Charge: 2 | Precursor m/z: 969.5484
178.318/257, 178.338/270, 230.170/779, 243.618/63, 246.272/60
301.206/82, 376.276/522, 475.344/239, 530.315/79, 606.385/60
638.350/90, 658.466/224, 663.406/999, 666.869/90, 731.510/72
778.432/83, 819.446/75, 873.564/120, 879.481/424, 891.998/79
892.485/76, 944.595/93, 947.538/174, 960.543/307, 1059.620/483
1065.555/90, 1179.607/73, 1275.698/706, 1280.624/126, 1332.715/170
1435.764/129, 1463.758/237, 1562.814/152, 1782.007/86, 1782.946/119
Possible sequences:
* [+229.1629]-AK[+229.1629]TNADTDGMVK[+229.1629] (99%)
Modifications: a TMT 6/10/11-plex tag on the N-terminus, a TMT 6/10/11-plex tag on K2 and a TMT 6/10/11-plex tag on K12
Chemical formula: C74[13C]12H147N18[15N]3O26S
Calculated monoisotopic mass: 1937.0860 Da
Error: -2.0 ppm
Backbone bonds with an ion: 10 of 11
From protein: Dihydrolipoyl dehydrogenase, mitochondrial (DLD, P09622)
Location: 429-440
Neutral mass: 1937.082 Da
Order not shown by the fragments: T3-N4
Fragment annotation:
| m/z | ion |
|---|---|
| 230.170 | whole tag |
| 301.206 | b(1) |
| 376.276 | y(1) |
| 475.344 | y(2) |
| 530.315 | b(6)^2 |
| 606.385 | y(3) |
| 638.350 | b(8)^2 |
| 658.466 | b(2) |
| 663.406 | y(4) |
| 666.869 | b(9)^2 |
| 731.510 | a(3) |
| 778.432 | y(5) |
| 819.446 | y(11)^2 |
| 873.564 | b(4) |
| 879.481 | y(6) |
| 944.595 | b(5) |
| 960.543 | precursor-H2O^2 |
| 1059.620 | b(6) |
| 1065.555 | y(8) |
| 1275.698 | b(8) |
| 1280.624 | y(10) |
| 1332.715 | b(9) |
| 1435.764 | a(10) |
| 1463.758 | b(10) |
| 1562.814 | b(11) |

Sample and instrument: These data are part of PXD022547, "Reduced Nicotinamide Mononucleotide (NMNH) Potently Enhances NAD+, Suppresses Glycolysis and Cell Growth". Organism(s): Homo sapiens. Recorded for this sample: material: cultured cells. Enzyme: trypsin. MS/MS on Orbitrap Fusion Lumos, fragmentation by HCD.